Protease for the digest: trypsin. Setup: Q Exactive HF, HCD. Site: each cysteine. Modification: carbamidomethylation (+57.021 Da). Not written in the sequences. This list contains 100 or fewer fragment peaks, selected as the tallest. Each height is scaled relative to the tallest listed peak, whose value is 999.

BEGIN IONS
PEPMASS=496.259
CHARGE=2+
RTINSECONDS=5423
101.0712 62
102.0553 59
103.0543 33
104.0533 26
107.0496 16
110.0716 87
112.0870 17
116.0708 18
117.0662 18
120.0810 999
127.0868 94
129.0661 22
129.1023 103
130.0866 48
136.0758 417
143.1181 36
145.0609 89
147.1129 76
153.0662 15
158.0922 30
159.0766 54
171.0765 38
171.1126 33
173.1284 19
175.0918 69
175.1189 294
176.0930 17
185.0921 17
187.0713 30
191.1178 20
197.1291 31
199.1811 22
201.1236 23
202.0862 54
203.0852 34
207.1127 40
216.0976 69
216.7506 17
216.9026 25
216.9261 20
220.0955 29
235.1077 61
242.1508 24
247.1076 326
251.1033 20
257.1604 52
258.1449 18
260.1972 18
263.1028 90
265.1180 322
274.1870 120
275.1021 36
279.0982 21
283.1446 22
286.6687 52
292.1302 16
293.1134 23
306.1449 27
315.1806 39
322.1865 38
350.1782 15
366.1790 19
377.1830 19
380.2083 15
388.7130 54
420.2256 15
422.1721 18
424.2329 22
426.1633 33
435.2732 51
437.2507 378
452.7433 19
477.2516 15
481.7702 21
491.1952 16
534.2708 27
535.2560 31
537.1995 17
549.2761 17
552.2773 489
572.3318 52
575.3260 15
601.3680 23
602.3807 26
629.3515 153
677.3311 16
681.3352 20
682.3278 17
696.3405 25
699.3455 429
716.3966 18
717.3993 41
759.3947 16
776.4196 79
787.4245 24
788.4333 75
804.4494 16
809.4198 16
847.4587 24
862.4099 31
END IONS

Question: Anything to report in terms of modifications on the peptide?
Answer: Negative.

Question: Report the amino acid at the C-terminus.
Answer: Arginine (R).

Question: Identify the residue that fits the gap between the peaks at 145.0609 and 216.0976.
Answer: gap=71.0367; residue=alanine (A); residue mass=71.0371

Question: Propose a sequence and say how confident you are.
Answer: SGAFGHLFR [0.99]

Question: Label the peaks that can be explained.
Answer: 175.1189 (y1+), 322.1865 (y2+), 435.2732 (y3+), 572.3318 (y4+), 286.6687 (y4++), 629.3515 (y5+), 315.1806 (y5++), 776.4196 (y6+), 388.7130 (y6++), 847.4587 (y7+), 424.2329 (y7++), 452.7433 (y8++), 145.0609 (b2+), 216.0976 (b3+), 158.0922 (y1-NH3+), 759.3947 (y6-NH3+), 117.0662 (a2+), 110.0716 (Imm-H), 112.0870 (Imm-R-NH3), 120.0810 (Imm-F)

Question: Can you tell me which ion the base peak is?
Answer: The annotation at m/z 120.0810 is Imm-F, which stands for the immonium ion of phenylalanine.

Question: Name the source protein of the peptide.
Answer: Tubulin beta-3 chain (TUBB3, Q13509), residues 78 to 86.